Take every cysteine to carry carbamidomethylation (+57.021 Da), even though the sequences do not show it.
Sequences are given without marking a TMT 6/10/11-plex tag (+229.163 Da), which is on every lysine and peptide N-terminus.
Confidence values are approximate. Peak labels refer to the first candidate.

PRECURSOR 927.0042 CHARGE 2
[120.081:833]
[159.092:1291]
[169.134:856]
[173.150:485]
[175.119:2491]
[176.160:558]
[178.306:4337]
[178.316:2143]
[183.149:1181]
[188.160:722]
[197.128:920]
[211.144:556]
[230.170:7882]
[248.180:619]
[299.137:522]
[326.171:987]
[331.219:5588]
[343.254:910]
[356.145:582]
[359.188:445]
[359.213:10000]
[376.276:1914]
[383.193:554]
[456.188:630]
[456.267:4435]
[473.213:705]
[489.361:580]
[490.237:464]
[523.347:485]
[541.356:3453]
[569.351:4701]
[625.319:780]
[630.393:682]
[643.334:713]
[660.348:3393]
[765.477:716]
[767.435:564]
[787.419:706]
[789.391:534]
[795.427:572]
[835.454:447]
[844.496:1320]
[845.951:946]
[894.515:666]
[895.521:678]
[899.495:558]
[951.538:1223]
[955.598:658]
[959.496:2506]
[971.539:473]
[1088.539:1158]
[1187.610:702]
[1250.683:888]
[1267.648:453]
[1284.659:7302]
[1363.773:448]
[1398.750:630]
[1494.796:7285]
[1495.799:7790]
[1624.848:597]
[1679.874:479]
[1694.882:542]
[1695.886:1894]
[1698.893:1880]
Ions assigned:
y1 +R 175.119
y3 +WE 490.237
y5 +GL 660.348
y6 +E 789.391
y8 +GL 959.496
y9 +E 1088.539
y10 +V 1187.610
y11 +P 1284.659
y13 +PI 1494.796
b1 +E 359.213
b2 +P 456.267
b3 +I 569.351
b5 +PV 765.477
b6 +E 894.515
b7 +G 951.538
b10 +LEG 1250.683
b11 +L 1363.773
y3-17 473.213
a1 331.219
a3 541.356
PV-28 internal 169.134
PI-28 internal 183.149
PV internal 197.128
PI internal 211.144
PVE internal 326.171
PVEG internal 383.193
PVEGLE internal 625.319
imm. W 159.092
whole tag 230.170
b6 M+1 895.521
y13 M+1 1495.799
Shortlist:
  EPIPVEGLEGLWER - confident
PTMs: only the fixed ones
Molecular formula: C82[13C]4H134N19[15N]O25
Calculated monoisotopic mass: 1851.9934 Da
Precursor error: +0.3 ppm
Intensity explained: 73%
Backbone bonds with an ion: 12 of 13

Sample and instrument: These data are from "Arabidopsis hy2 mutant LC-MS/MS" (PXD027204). The sample material stems from Arabidopsis thaliana. Cleaved with trypsin. Acquisition details: instrument Orbitrap Fusion Lumos, fragmentation HCD.